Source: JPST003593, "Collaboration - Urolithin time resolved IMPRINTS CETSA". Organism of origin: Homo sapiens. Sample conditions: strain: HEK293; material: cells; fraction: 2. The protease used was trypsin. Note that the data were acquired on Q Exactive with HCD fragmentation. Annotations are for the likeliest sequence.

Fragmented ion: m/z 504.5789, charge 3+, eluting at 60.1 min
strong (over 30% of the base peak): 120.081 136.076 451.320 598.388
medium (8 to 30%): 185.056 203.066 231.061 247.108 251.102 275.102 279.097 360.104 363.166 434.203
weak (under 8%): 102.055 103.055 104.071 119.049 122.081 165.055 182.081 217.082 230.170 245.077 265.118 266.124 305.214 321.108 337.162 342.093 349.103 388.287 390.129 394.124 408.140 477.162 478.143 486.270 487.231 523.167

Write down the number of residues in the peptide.
The peptide has 9 residues.

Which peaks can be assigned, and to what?
102.06 imm(E), 120.08 imm(F), 136.08 imm(Y), 203.07 a2, 217.08 DE-CO internal, 231.06 b2, 245.08 DE internal, 251.10 YD-CO internal, 279.10 YD internal, 305.21 tag ion, 342.09 b3-H2O, 360.10 b3, 390.13 DEY-H2O internal, 408.14 DEY internal, 451.32 y1, 523.17 b4, 598.39 y2

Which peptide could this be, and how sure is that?
DDEYDYLFK[TMTpro]
Probability correct: 99%

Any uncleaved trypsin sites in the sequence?
The peptide contains none.

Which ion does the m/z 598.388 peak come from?
Identity of m/z 598.388: y2 - the last 2 residues (FK), charge 1+.

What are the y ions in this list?
y1 and y2.